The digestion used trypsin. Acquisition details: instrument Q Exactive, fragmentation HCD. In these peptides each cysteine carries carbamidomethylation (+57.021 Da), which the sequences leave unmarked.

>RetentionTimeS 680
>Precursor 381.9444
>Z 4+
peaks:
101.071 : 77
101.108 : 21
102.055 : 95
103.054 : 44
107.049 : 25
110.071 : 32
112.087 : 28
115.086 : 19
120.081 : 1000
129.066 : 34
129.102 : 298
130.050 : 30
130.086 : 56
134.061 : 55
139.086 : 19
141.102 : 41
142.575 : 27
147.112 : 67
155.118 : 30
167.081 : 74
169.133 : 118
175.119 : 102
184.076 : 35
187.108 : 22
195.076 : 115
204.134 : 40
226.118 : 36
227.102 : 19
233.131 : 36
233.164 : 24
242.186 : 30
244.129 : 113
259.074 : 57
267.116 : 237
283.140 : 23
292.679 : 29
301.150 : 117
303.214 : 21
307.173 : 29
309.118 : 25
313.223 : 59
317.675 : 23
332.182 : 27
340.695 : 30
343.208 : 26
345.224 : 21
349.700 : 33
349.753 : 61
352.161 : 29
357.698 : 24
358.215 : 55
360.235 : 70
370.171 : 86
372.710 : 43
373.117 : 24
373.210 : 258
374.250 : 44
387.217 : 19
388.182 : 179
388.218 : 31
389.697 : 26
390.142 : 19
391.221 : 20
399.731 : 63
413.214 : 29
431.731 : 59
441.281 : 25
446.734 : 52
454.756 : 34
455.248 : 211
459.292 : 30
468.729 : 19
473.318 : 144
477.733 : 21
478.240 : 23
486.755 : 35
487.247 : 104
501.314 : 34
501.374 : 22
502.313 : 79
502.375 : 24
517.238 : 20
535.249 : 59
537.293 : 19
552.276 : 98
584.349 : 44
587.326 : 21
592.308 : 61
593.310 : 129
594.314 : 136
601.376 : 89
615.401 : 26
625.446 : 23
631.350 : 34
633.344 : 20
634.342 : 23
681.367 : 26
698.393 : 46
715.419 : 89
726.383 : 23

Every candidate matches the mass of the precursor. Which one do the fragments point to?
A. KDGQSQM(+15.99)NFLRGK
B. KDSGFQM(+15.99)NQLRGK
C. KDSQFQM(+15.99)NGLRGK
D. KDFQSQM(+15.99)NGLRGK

It is B, KDSGFQM(+15.99)NQLRGK. How many b and y ions does each candidate match? 6 for A, 11 for B, 5 for C and 5 for D.

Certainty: 98%
Annotation: 101.071 [immonium Q], 101.108 [a1], 112.087 [immonium R-NH3], 120.081 [immonium F], 129.102 [y1-H2O], 130.086 [y1-NH3], 147.112 [y1], 187.108 [y2-NH3], 204.134 [y2], 226.118 [b2-H2O], 227.102 [b2-NH3], 244.129 [b2], 292.679 [y5-NH3++], 343.208 [y3-NH3], 349.700 [y6-NH3++], 358.215 [y6++], 360.235 [y3], 370.171 [b4-H2O], 388.182 [b4], 390.142 [internal-QM(+15.99)N], 399.731 [y7-CH4SO++], 431.731 [y7++], 473.318 [y4], 487.247 [y8-NH3++], 517.238 [b5-H2O], 535.249 [b5], 584.349 [y5-NH3], 601.376 [y5], 698.393 [y6-NH3], 715.419 [y6]